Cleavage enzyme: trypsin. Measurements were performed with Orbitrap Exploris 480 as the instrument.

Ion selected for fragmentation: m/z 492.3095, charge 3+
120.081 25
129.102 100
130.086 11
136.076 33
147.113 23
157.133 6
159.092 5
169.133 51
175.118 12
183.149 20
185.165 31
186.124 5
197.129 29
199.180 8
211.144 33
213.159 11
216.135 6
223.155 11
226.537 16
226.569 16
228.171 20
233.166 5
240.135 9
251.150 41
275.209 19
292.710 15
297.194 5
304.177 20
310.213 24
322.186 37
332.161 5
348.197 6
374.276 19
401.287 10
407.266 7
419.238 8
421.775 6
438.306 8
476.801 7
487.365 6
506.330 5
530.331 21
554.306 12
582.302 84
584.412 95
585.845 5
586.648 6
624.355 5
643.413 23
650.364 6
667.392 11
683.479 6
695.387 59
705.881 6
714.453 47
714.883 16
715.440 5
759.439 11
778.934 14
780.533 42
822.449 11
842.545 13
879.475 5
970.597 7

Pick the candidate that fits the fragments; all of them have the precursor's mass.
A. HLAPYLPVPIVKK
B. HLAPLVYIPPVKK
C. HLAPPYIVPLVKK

A, which is HLAPYLPVPIVKK.

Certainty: very high, 99%
Marked peaks: 129.102 y1-H2O+, 130.086 y1-NH3+, 136.076 imm. Y, 147.113 y1+, 169.133 int. PV-CO, 183.149 int. LP-CO, 185.165 int. IV-CO, 197.129 int. PV, 211.144 int. LP, 213.159 int. IV, 223.155 a2+, 228.171 int. VK, 251.150 b2+, 275.209 y2+, 292.710 y5++, 304.177 b3-H2O+, 310.213 int. LPV, 322.186 b3+, 332.161 int. APY, 348.197 b6++, 374.276 y3+, 407.266 int. LPVP, 419.238 b4+, 438.306 int. PIVK, 487.365 y4+, 506.330 int. PVPIV, 554.306 a5+, 582.302 b5+, 584.412 y5+, 667.392 a6+, 683.479 y6+, 695.387 b6+, 780.533 y7+